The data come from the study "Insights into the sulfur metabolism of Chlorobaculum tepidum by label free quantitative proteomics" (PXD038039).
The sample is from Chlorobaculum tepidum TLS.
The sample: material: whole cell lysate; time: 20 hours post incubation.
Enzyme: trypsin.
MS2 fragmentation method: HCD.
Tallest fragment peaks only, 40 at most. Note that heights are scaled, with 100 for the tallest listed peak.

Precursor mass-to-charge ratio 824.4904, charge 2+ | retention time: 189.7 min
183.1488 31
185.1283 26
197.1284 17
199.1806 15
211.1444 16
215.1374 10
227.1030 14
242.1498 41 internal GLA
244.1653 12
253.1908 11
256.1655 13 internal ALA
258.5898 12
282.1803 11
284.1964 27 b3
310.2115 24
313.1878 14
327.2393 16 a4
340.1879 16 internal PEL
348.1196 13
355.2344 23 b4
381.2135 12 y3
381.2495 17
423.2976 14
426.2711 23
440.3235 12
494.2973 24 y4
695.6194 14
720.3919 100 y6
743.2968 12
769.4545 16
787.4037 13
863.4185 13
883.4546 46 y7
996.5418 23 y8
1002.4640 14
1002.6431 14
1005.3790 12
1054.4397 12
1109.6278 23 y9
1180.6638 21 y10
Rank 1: IGLALALLYPELFSK, 0.99
Molecular formula: C81H130N16O20 | Explained intensity: 48% | Backbone bonds with an ion: 9 of 14 | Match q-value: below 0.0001